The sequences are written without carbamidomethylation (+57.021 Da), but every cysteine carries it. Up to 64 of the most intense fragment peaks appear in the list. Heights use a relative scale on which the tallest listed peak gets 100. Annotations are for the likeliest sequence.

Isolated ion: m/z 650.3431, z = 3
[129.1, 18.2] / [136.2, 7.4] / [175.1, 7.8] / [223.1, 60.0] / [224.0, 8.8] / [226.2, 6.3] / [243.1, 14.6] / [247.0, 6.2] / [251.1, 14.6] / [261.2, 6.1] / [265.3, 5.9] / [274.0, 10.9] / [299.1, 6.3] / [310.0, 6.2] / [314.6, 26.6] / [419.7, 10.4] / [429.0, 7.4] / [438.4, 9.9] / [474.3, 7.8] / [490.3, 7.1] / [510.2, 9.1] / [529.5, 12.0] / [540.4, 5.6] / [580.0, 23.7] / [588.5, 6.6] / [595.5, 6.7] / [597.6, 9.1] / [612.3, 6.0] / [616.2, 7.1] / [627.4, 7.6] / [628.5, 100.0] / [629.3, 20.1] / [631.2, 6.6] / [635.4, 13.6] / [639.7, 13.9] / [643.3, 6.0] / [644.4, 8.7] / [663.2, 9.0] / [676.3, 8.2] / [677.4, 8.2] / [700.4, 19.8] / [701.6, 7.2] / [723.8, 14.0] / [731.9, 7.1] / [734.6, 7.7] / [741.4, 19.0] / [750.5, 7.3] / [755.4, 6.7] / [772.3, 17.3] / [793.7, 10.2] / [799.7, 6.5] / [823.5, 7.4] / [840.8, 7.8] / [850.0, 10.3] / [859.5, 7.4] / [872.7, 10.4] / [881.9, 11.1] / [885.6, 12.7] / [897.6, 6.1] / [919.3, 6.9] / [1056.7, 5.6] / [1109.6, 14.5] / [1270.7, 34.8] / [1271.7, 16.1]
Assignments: 175.1 -> y1 +R; 628.5 -> y5; 741.4 -> y6 +I; 897.6 -> y8 +GV; 1270.7 -> y11 +PFE; 850.0 -> y15^2+; 251.1 -> b2 +SY; 1109.6 -> b10; 223.1 -> a2; 644.4 -> p-H2O^3+; 136.2 -> imm Y; 1271.7 -> y11 iso1
Proposed sequence: SYSVNKPFEGVIPNLER
How sure: almost certain, 99%
Also possible: none close
Modified residues: none; Formula: C88H137N23O27; Bonds covered: 7 of 16; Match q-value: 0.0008

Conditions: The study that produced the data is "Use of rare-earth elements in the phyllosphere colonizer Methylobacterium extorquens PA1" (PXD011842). The sample under study is from Methylorubrum extorquens PA1. Sample conditions: strain: PA1; material: bacterial cells. Protein digestion was performed with trypsin. Note that the data were acquired on Orbitrap Fusion with HCD fragmentation. Fragment m/z values are accurate only to about 0.5.